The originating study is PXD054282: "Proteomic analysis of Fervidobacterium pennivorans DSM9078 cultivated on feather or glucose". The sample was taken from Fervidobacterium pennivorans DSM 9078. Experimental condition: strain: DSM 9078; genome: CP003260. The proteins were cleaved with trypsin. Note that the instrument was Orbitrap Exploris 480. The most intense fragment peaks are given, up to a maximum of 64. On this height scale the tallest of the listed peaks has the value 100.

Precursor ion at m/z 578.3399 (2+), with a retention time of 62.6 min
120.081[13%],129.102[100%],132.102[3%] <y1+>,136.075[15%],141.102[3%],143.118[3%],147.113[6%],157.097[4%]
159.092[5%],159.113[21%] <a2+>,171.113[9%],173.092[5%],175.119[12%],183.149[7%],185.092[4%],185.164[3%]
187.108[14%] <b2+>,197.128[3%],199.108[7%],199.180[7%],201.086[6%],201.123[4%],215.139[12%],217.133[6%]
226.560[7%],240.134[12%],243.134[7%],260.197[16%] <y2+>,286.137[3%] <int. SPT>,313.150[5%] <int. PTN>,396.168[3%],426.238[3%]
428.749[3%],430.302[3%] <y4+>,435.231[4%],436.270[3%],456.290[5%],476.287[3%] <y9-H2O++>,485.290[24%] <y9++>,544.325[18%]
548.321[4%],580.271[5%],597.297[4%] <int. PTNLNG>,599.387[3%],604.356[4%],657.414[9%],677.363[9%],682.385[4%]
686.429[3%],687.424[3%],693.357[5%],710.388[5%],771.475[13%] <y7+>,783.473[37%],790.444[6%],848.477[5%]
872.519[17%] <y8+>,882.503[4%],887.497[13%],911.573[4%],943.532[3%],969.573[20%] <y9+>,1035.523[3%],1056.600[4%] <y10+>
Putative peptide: VSPTNLNGIKL
Confidence: secure
Not ruled out: -
Modifications: none
Monoisotopic mass: 1154.6659 Da
Precursor mass error: -0.6 ppm
Bond coverage: 7 of 10
Protein match: DUF3798 domain-containing protein (Ferpe_1690, H9UE05)
Peptide ends: one end was not made by the enzyme